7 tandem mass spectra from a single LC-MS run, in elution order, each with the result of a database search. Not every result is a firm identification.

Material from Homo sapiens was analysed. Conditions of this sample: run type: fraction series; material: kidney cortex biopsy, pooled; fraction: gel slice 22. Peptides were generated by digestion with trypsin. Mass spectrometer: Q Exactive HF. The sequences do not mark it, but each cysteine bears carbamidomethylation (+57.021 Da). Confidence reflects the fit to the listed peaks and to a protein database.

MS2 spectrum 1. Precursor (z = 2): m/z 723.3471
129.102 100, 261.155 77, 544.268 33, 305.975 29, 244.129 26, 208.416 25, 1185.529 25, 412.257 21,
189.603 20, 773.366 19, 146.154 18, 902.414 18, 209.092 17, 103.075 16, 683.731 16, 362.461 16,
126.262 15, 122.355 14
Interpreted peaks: {"261.155": "y2", "544.268": "y5", "773.366": "b7", "902.414": "b8", "1185.529": "b11", "129.102": "y1-H2O", "244.129": "y2-NH3"}
Peptide candidates:
  KNTATQET(fo)GPENK (0.15)
  KNT(fo)ATQETGPENK (0.10)
  KNTAT(fo)QETGPENK (0.10)
  none of these (0.65)
Measured neutral mass: 1444.680 Da

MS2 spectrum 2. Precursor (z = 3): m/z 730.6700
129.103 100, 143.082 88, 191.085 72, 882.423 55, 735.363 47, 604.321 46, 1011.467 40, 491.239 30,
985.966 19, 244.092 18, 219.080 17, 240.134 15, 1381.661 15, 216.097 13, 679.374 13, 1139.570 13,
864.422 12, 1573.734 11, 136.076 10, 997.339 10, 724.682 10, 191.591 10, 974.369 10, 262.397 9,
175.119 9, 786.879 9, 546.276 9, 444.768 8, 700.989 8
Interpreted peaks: {"175.119": "y1", "491.239": "y4", "604.321": "y5", "735.363": "y6", "882.423": "y7", "1011.467": "y8", "1139.570": "y9", "1381.661": "y11", "864.422": "y14^2+", "985.966": "y16^2+", "219.080": "b2", "191.085": "a2", "216.097": "int. NE-CO", "244.092": "int. NE"}
Peptide candidates:
  SMNESMKNQKEFMLMNAR isolated at M+1 (0.98)
Calculated monoisotopic mass: 2187.9897 Da
Species: Homo sapiens
Measured neutral mass: 2188.988 Da (M+1 peak)

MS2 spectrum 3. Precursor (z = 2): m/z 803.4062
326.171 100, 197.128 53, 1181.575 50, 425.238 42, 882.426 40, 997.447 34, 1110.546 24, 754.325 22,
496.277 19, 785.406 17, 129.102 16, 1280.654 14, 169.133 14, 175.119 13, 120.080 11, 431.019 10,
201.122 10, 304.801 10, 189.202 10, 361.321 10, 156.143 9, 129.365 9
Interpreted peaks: {"175.119": "y1", "754.325": "y6", "882.426": "y7", "997.447": "y8", "1110.546": "y9", "1181.575": "y10", "1280.654": "y11", "197.128": "b2", "326.171": "b3", "425.238": "b4", "496.277": "b5", "169.133": "a2", "120.080": "immonium F"}
Peptide candidates:
  (+26)-VAEVALDKGCSQFR (0.90)
Calculated monoisotopic mass: 1604.7981 Da
Precursor error: -0.1 ppm
Species: Homo sapiens
Measured neutral mass: 1604.798 Da

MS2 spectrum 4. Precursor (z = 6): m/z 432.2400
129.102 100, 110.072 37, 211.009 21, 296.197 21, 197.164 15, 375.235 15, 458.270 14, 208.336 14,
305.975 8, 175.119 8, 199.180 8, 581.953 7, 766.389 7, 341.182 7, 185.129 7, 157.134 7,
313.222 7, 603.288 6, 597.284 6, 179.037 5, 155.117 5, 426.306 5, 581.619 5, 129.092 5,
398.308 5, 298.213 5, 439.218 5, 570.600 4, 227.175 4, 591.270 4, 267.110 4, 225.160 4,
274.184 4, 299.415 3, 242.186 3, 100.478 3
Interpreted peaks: {"175.119": "y1", "274.184": "y2", "375.235": "y3", "603.288": "y15^3+", "242.186": "b2", "313.222": "b3", "426.306": "b4", "458.270": "y4-CH4SO", "225.160": "b2-NH3", "296.197": "b3-NH3", "298.213": "int. IAL", "341.182": "int. KPD", "110.072": "immonium H"}
Peptide candidates:
  KIALLLKPDKEIEHQGN(deam)HM(ox)TVR isolated at M+1 (0.55)
  KIALLLKPDKEIEHQGNHM(ox)TVR isolated at M+2 (0.15)
  KIALLLKPDKEIEHQ(deam)GNHM(ox)TVR isolated at M+1 (0.15)
  none of these (0.15)
Species: Homo sapiens
Measured neutral mass: 2587.396 Da (M+1 peak)

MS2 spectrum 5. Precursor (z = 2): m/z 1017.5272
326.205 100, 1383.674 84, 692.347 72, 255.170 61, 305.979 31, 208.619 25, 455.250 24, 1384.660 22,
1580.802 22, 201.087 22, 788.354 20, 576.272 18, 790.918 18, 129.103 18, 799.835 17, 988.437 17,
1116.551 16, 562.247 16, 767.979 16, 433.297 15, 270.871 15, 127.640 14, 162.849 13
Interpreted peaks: {"576.272": "y5", "788.354": "y7", "988.437": "y9", "1383.674": "y13", "692.347": "y13^2+", "255.170": "b2", "326.205": "b3", "455.250": "b4", "201.087": "int. AE"}
Peptide candidates:
  (fo)-LLAEPVPGIKAEPDESNAR (0.40)
  none of these (0.60)
Measured neutral mass: 2033.040 Da

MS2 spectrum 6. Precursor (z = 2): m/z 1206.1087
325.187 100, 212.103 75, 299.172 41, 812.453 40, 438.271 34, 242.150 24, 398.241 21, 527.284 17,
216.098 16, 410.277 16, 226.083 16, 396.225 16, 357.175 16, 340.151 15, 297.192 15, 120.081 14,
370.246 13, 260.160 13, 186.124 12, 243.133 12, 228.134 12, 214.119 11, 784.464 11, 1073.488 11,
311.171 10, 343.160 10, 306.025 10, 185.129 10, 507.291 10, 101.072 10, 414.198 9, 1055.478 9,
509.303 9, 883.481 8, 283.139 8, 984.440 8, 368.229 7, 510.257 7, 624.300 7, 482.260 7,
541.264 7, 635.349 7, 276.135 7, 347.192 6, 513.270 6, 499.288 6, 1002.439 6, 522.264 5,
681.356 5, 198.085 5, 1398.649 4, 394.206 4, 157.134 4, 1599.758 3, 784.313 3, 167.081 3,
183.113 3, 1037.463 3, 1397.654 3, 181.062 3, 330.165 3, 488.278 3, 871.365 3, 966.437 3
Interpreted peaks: none made
Peptide candidates: no reliable match
Measured neutral mass: 2410.203 Da

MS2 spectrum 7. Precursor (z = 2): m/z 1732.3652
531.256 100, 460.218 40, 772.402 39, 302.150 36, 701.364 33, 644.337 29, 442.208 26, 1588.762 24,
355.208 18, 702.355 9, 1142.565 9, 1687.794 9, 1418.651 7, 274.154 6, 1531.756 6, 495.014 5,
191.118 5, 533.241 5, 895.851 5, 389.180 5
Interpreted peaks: {"355.208": "y3", "1418.651": "y12", "1531.756": "y13", "1588.762": "y14", "302.150": "b2", "389.180": "b3", "460.218": "b4", "531.256": "b5", "644.337": "b6", "701.364": "b7", "772.402": "b8", "1142.565": "b11", "442.208": "b4-H2O", "274.154": "a2"}
Peptide candidates:
  (+26)-FQSAAIGALQEASEAYLVGLFEDTNLCAIHAK (0.40)
  none of these (0.60)
Measured neutral mass: 3462.716 Da